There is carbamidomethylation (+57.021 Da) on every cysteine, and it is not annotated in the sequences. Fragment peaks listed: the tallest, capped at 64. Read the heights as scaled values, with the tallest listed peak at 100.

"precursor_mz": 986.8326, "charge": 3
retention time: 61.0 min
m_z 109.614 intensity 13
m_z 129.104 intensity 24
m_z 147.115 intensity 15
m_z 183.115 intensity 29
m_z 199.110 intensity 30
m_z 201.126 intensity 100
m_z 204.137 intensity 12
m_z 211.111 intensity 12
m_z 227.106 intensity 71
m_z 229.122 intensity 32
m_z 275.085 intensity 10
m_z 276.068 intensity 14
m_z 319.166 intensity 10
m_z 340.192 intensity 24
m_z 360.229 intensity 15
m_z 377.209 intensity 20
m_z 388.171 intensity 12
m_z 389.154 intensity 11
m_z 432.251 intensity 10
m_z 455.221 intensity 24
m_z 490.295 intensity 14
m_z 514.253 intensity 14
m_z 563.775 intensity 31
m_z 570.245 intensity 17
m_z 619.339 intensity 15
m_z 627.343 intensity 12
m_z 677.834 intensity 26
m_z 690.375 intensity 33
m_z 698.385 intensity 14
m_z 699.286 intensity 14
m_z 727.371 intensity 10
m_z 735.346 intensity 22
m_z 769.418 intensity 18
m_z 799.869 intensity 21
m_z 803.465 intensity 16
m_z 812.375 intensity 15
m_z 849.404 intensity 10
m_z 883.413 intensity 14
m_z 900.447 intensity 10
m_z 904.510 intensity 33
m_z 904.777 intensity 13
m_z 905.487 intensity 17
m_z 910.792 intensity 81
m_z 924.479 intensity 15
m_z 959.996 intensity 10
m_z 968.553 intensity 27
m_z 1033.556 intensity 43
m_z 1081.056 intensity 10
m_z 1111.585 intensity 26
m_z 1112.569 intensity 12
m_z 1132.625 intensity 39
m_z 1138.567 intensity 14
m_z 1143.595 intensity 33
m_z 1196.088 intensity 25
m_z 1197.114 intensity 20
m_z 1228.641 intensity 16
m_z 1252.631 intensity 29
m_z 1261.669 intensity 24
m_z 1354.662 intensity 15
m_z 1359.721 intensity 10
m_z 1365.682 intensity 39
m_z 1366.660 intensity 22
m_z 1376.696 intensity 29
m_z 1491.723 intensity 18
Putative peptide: EVPELDDELAKDIDN(+0.98)EVETLAELTEK
Chance of being right: 0.98
Elemental formula: C126H204N28O53
Matched intensity: 63%
Bond coverage: 20 of 25
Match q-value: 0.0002
Measured neutral mass: 2957.476 Da
Peak annotations:
129.104	y1-18
147.115	y1
199.110	internal PE-28
201.126	a2
211.111	b2-18
227.106	internal PE
229.122	b2
340.192	internal PEL
377.209	y3
455.221	b4
490.295	y4
570.245	internal PELDD
619.339	y5
677.834	b12^2+
690.375	y6
803.465	y7
849.404	b15^2+
904.510	y8
910.792	y24^3+
924.479	y16^2+
959.996	y17^2+
1033.556	y9
1081.056	y19^2+
1132.625	y10
1138.567	y20^2+
1196.088	y21^2+
1252.631	y22^2+
1261.669	y11
1354.662	b12
1365.682	y24^2+
1376.696	y12
1491.723	y13

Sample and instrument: Experimental condition: material: bacterial cells; medium: meat simulation medium; time: exponential growth phase. Protease: trypsin. The peptide ions were fragmented by HCD; the mass spectrometer was Q Exactive HF-X.